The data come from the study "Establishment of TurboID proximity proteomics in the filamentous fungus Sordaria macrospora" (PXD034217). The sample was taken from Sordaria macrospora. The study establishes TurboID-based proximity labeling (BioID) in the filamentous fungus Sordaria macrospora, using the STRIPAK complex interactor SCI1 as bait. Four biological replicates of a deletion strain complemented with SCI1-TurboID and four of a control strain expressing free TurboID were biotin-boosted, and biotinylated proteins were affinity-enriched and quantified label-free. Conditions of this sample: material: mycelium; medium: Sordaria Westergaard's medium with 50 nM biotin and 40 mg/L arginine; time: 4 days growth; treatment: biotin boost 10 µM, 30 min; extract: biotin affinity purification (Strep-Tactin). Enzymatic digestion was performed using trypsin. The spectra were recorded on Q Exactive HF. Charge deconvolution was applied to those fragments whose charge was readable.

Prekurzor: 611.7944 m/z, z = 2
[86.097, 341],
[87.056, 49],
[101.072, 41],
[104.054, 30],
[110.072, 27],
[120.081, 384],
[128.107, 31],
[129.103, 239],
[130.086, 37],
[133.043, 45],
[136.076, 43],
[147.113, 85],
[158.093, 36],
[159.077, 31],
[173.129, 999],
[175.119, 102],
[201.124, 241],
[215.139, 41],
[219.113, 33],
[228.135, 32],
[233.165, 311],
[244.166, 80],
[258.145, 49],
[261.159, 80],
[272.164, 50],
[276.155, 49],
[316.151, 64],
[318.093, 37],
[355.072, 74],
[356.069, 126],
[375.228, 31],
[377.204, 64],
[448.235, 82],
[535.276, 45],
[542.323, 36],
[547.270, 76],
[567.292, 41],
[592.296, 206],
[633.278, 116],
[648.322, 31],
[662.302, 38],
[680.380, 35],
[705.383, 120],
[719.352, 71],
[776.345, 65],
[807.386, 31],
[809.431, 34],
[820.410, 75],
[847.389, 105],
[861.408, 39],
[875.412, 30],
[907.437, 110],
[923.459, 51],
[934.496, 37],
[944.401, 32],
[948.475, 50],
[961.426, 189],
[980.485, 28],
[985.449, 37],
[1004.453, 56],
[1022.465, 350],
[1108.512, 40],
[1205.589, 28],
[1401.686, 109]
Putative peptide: SIDSDIGSATEK
Est. probability: 99%
Modifications: none | Mass error: +1.4 ppm | Matched intensity: 52% | Bonds covered: 10 of 11 | Protein match: Protein transport protein SEC31 (SMACR_06728, A0A8S8ZL78) | Position in protein: 390-401 | Precursor neutral mass: 1221.574 Da | Cleavage: one end was not made by the enzyme | Order not fixed by the main ion series: S1-I2
Fragment annotation:
173.129 → a2
1022.465 → y10
86.097 → imm. L/I
201.124 → b2
129.103 → y1-18
592.296 → y6
705.383 → y7
907.437 → y9
147.113 → y1
448.235 → y4
820.410 → y8
377.204 → y3
316.151 → b3
1004.453 → y10-18
258.145 → y2-18
276.155 → y2
535.276 → y5
318.093 → DSD internal
130.086 → y1-17
159.077 → SA internal